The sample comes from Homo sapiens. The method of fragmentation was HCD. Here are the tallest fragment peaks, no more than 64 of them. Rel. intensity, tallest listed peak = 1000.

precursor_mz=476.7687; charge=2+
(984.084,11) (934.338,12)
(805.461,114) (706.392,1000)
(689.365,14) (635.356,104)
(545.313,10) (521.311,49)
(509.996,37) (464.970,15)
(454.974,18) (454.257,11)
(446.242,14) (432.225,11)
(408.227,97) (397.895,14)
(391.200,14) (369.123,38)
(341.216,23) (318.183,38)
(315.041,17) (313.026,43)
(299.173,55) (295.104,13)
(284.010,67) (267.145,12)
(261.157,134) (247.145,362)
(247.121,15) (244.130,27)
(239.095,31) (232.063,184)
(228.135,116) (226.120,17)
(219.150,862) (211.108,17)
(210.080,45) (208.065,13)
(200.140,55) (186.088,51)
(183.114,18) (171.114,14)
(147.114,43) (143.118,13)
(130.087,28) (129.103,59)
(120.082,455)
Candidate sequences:
#1 FVANLFNK: 99%
Formula: C46H69N11O11; Precursor mass error: +5.3 ppm; Bonds covered: 7 of 7; Species: Homo sapiens; Residues the ladder does not order: none
Assigned peaks:
706.39,y6
219.15,a2
120.08,imm. F
247.15,b2
261.16,y2
228.14,int(NL)
805.46,y7
635.36,y5
408.23,y3
129.10,y1-H2O
299.17,int(ANL)
200.14,int(NL-CO)
186.09,int(AN)
521.31,y4
147.11,y1
318.18,b3
130.09,y1-NH3
244.13,y2-NH3
446.24,int(ANLF)
391.20,y3-NH3
689.37,y6-NH3
171.11,int(VA)
143.12,int(VA-CO)
432.23,b4
545.31,b5